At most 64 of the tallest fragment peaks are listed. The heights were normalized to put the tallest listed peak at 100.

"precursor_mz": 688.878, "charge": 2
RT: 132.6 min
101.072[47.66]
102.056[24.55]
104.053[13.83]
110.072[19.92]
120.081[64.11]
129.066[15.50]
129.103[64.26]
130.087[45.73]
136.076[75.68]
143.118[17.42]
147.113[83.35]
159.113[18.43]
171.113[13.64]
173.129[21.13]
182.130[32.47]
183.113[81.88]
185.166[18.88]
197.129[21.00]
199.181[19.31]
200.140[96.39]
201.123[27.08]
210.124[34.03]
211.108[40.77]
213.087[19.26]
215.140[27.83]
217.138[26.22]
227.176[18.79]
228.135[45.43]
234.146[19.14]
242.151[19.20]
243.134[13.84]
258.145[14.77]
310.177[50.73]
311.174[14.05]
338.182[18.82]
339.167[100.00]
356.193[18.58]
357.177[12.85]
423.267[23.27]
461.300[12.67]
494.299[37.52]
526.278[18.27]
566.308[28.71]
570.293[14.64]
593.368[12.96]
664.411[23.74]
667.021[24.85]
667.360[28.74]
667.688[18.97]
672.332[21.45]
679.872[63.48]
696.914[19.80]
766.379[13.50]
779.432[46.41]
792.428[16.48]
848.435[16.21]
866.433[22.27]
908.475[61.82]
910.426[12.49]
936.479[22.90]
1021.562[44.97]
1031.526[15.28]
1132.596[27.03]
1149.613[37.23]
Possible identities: {"QVQLEDAVALYK": "secure"}
Mods: none
Formula: C62H101N15O20
Explained intensity: 65%
Bond coverage: 9 of 11
Species: Homo sapiens
Neutral mass: 1375.741 Da
Stretches of unproven order: Q1-V2, A9-L10
Ions assigned:
101.072: a1
102.056: E immonium
129.103: y1-H2O
130.087: y1-NH3
136.076: Y immonium
143.118: int. AV-CO
147.113: y1
171.113: int. AV
200.140: a2
210.124: b2-H2O
211.108: b2-NH3
215.140: int. LE-CO
228.135: b2
242.151: int. QL
243.134: int. LE
310.177: y2
338.182: b3-H2O
339.167: b3-NH3
356.193: b3
357.177: int. DAVA
494.299: y4
566.308: y10-H2O++
593.368: y5
664.411: y6
679.872: parent-H2O++
766.379: b7-H2O
779.432: y7
866.433: b8-NH3
908.475: y8
936.479: b9-H2O
1021.562: y9
1132.596: y10-NH3
1149.613: y10

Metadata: The sample originates from Homo sapiens. Conditions of this sample: material: colorectal tissue, microdissected cells (FFPE); clinical group: cancer. Enzyme: trypsin. Fragmentation was done with HCD.